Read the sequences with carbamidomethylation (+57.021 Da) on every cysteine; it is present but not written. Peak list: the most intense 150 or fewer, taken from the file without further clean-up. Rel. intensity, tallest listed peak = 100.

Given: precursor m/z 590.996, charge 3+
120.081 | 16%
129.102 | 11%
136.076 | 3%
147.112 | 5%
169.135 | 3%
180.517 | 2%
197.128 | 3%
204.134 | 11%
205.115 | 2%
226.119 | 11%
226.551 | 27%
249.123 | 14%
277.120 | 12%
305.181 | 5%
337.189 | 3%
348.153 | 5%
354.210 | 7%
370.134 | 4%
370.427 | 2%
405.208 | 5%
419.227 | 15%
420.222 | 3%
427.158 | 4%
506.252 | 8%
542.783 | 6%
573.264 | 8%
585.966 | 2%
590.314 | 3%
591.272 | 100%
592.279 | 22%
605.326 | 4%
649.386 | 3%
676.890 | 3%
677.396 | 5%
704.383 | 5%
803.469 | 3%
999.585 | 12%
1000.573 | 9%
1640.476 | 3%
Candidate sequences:
- FEAAPQKPVVVVTGGSGK (prob. 99%)
PTMs: none | Molecular formula: C80H131N21O24 | Monoisotopic mass: 1769.9676 Da | Share of listed intensity explained: 37% | Bonds covered: 11 of 17 | Protein: NAD-binding protein (FOMPIDRAFT_50484, S8F9A1) | Observed mass: 1769.966 Da | Peptide ends: one end was not made by the enzyme | Order taken from the database: F1-E2, P5-K7, P8-V9, G14-S16
Assigned peaks:
- y1, 147.112
- y2, 204.134
- y5, 405.208
- y6, 506.252
- y7, 605.326
- y8, 704.383
- y9, 803.469
- y11, 999.585
- y14++, 676.890
- b2, 277.120
- b3, 348.153
- y1-H2O, 129.102
- a2, 249.123
- int PV-CO, 169.135
- int PV, 197.128
- int PQ, 226.119
- int PQK, 354.210
- imm. F, 120.081

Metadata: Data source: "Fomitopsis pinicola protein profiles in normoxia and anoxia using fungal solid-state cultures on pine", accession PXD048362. The sample derives from Fomitopsis pinicola. Digestion: trypsin. Run on Orbitrap Exploris 480.